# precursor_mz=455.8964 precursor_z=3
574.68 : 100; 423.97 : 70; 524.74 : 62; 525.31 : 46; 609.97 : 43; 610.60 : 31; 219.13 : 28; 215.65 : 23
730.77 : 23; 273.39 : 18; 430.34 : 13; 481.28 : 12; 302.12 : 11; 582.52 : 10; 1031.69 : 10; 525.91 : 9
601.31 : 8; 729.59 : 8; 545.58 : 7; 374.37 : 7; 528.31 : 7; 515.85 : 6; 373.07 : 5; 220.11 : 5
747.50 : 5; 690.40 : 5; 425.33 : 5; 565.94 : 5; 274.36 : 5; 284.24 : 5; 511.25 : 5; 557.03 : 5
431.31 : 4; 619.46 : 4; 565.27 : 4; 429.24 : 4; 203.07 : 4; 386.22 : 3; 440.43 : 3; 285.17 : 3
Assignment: FAVSDVSDDVRR, 99%
PTMs: none
Chemical formula: C57H92N18O21
Intensity explained: 67%
Cleavages seen: 8 of 11
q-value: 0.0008
Neutral mass: 1364.667 Da
Specificity: one end was not made by the enzyme
Peak identities: 430.34 y3, 215.65 y3++, 545.58 y4, 273.39 y4++, 747.50 y6, 374.37 y6++, 423.97 y7++, 481.28 y8++, 524.74 y9++, 574.68 y10++, 609.97 y11++, 219.13 b2, 619.46 b6, 528.31 y4-NH3, 1031.69 y9-NH3, 515.85 y9-H2O++, 431.31 y3 isotope

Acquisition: Taxonomy: Arabidopsis thaliana. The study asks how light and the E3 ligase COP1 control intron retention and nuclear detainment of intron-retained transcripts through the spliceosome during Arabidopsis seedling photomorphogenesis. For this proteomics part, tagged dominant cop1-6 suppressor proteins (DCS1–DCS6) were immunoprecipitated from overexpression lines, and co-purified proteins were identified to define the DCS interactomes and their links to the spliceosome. Sample details: genotype: DCS4 overexpression (Flag tag); treatment: immunoprecipitation bait DCS4 (Flag tag). Cleaved with trypsin. Instrument = Orbitrap Fusion; fragmentation = HCD. MS2 resolution: low (0.5 m/z tolerance).